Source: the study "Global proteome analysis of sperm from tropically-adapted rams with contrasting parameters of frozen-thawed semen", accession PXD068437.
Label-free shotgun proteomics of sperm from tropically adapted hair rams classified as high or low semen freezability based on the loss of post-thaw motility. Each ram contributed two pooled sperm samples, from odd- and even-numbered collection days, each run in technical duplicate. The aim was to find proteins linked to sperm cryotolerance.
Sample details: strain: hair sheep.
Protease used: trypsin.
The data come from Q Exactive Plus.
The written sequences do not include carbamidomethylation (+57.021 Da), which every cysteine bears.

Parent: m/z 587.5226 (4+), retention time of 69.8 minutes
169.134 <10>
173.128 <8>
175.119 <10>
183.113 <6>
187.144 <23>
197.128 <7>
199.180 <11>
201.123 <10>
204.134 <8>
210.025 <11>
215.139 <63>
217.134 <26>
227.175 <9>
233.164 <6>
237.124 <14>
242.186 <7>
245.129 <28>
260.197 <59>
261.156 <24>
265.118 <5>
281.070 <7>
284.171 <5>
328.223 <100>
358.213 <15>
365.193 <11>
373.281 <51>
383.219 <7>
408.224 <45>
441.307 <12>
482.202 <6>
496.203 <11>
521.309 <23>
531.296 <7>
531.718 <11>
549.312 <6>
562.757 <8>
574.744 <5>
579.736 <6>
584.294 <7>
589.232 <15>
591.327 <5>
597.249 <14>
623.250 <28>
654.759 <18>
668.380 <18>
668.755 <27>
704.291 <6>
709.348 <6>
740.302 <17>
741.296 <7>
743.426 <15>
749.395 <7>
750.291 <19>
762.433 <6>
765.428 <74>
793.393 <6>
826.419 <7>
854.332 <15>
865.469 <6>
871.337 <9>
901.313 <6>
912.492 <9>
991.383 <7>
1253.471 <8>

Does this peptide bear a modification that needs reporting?
None to report.

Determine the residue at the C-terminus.
That is lysine (K).

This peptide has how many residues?
20 residues.

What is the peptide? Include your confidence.
KFCSESDHANCVFPFIFGGK 0.99

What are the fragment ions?
204.13 y2, 261.16 y3, 408.22 y4, 521.31 y5, 668.38 y6, 765.43 y7, 383.22 y7++, 912.49 y8, 854.33 b7, 496.20 b8++, 531.72 b9++, 668.76 b11++, 579.74 b10-H2O++, 358.21 int(PFI)